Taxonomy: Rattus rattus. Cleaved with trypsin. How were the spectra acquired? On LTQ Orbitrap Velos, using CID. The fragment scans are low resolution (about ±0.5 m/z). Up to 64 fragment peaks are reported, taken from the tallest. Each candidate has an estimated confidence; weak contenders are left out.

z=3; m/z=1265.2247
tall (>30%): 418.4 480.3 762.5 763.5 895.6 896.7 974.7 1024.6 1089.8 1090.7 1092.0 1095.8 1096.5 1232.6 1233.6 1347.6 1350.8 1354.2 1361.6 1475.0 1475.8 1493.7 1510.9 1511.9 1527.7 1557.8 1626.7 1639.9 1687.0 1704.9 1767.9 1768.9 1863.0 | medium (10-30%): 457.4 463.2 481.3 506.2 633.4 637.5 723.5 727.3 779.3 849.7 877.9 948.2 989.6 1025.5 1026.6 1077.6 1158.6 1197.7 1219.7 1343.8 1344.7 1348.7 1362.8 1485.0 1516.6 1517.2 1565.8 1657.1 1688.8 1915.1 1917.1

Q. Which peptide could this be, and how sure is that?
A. (itraq8)-LSGAEPDDEEYQEFEEM(ox)LEHAETAQDFASR
ID confidence: secure, 99%

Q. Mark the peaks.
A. 418.4 -> b1 | 463.2 -> y4-17 | 480.3 -> y4 | 481.3 -> y4 isotope | 633.4 -> b4 | 723.5 -> y6 | 762.5 -> b5 | 763.5 -> b5 isotope | 895.6 -> y8 | 896.7 -> y8 isotope | 974.7 -> b7 | 1024.6 -> y9 | 1025.5 -> y9 isotope | 1077.6 -> y10-18 | 1089.8 -> b8 | 1090.7 -> b8 isotope | 1095.8 -> y10 | 1232.6 -> y11 | 1233.6 -> y11 isotope | 1343.8 -> y12-18 | 1344.7 -> y12-17 or y22-17(2+) | 1347.6 -> b10 | 1348.7 -> b10 isotope | 1361.6 -> y12 | 1362.8 -> y12 isotope | 1475.0 -> y13 | 1510.9 -> b11 | 1511.9 -> b11 isotope | 1516.6 -> y25(2+) | 1688.8 -> y29(2+) | 1767.9 -> b13 | 1768.9 -> b13 isotope | 1915.1 -> b14

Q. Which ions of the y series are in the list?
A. y4, y6, y8, y9, y10, y11, y12, y13, y25 and y29.

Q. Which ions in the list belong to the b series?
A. b1, b4, b5, b7, b8, b10, b11, b13 and b14.

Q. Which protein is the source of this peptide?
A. Vacuole membrane protein 1 (Vmp1, Q91ZQ0, Rattus norvegicus), residues 214 to 243.